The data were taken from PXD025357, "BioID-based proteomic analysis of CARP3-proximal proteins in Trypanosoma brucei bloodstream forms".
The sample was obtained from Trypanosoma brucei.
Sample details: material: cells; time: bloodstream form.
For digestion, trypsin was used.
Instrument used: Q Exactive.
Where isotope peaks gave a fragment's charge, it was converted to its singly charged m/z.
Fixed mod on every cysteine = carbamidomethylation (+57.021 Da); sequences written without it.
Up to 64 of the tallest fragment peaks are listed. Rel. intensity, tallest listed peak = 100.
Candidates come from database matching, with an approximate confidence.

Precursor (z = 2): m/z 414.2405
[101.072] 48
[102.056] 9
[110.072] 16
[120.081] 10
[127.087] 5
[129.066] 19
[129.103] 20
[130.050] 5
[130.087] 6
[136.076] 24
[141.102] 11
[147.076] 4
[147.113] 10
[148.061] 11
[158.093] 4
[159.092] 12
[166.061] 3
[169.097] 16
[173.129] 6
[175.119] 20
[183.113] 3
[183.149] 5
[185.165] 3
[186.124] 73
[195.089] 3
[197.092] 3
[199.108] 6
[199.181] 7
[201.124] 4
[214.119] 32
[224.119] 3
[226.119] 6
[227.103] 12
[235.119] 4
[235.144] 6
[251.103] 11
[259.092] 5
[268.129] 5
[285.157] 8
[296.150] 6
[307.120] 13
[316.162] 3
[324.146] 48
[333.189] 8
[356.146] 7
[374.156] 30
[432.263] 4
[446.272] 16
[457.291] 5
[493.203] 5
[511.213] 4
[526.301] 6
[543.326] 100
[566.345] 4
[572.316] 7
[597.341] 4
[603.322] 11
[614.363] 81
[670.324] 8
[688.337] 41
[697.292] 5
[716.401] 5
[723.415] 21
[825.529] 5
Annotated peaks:
m/z 543.326: y5
m/z 614.363: y6
m/z 186.124: a2
m/z 214.119: b2
m/z 175.119: y1
m/z 169.097: int. AP
m/z 446.272: y4
m/z 141.102: int. AP-CO
m/z 333.189: y3
m/z 285.157: b3
m/z 526.301: y5-NH3
m/z 173.129: int. LS-CO
m/z 268.129: b3-NH3
m/z 158.093: y1-NH3
m/z 201.124: int. LS
m/z 597.341: y6-NH3
m/z 316.162: y3-NH3
m/z 197.092: b2-NH3
m/z 183.113: int. LS-H2O
Proposed sequence: NVAPLSAR
Confidence: near certain
Modified residues: none | Chemical formula: C35H62N12O11 | Calculated monoisotopic mass: 826.4661 Da | Matched intensity: 45% | Backbone bonds with an ion: 5 of 7 | Source protein: Acetyl-CoA carboxylase, putative (Tb08.10K10.720, Q57YR7) | Organism: Trypanosoma brucei | Order not fixed by the main ion series: N1-V2, S6-A7